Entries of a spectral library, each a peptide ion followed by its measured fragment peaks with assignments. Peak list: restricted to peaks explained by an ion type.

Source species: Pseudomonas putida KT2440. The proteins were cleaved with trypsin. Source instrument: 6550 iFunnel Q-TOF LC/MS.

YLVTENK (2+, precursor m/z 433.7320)
  74.059 <19> immonium T
  86.095 <88> immonium L/I
  129.103 <14> y(1)-18
  136.074 <74> immonium Y
  249.159 <100> a(2)
  277.153 <69> b(2)
  424.724 <45> precursor-18(2+)
  491.247 <18> y(4)
  590.313 <99> y(5)
  703.404 <17> y(6)
How sure: 90%